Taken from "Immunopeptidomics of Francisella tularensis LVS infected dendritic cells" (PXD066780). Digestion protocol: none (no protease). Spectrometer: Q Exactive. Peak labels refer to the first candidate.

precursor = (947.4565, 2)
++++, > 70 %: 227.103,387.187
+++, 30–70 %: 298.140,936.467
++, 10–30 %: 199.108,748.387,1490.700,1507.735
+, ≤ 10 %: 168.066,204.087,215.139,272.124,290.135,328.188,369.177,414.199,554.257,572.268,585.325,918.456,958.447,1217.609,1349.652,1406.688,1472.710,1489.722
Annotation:
  290.135 y3 +EAA
  387.187 y4 +P
  958.447 y10
  585.325 b5
  748.387 b6 +Y
  936.467 b8 +ST
  1349.652 b12
  1406.688 b13 +G
  1507.735 b14 +T
  272.124 y3-H2O
  369.177 y4-H2O
  918.456 b8-H2O
  1217.609 b11-H2O
  1489.722 b14-H2O
  1490.700 b14-NH3
  199.108 int. TP
  227.103 int. PE
  298.140 int. PEA
  328.188 int. VLD
  414.199 int. PTTN
  572.268 int. PTTNGT
Putative peptide: KEVLDYSTPTTNGTPEAA [90%]
Formula: C81H128N20O32; Theoretical neutral mass: 1892.9004 Da; Intensity explained: 95%; Bonds covered: 7 of 17; Protein match: Signal recognition particle receptor subunit alpha (Srpra, Q9DBG7); Protein positions: 255-272; Observed mass: 1892.898 Da; Residues the ladder does not order: K1-D5, S7-T8, P9-N12, E16-A18